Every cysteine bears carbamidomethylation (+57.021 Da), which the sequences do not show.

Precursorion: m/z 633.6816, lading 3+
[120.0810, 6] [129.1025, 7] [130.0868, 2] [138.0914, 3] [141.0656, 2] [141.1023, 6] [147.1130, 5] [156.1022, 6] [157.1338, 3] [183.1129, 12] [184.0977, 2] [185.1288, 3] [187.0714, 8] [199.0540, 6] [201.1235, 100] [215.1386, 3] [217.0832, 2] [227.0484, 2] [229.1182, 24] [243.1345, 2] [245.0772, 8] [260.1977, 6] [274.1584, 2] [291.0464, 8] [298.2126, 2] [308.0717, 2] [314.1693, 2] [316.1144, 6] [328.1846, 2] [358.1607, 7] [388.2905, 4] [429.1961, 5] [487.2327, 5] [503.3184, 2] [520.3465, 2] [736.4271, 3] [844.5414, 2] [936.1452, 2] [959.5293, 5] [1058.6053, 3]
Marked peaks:
mz,ion
147.1130,y_1 +K
260.1977,y_2 +L
388.2905,y_3 +K
503.3184,y_4 +D
959.5293,y_8
1058.6053,y_9 +V
229.1182,b_2 +DL
129.1025,y_1-18
130.0868,y_1-17
201.1235,a_2
157.1338,internal LA-28
185.1288,internal LA
187.0714,internal AD
215.1386,internal EL-28
217.0832,internal DE-28
243.1345,internal EL
245.0772,internal DE
298.2126,internal LAL
314.1693,internal ELA
316.1144,internal ADE
328.1846,internal LVD
358.1607,internal DEL
429.1961,internal LADE
Candidate peptides:
#1 DLADELALVDVIEDKLK	very likely, 90%
Modified residues: none
Mass error: -1.0 ppm
Share of listed intensity explained: 76%
Backbone bonds with an ion: 7 of 16
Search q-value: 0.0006
Protein match: L-lactate dehydrogenase A chain (LDHA, P00338)
Position in protein: 43-59
Residues the ladder does not order: D1-L2, A3-L8, D10-E13

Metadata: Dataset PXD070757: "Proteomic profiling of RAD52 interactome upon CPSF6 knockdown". Species of origin: Homo sapiens. The sample: strain: HEK293T; material: cells; genotype: control shRNA; treatment: RAD52-FLAG bait; extract: anti-FLAG immunoprecipitation. Cleavage enzyme: trypsin. Instrument used: Q Exactive. Fragmentation used: HCD.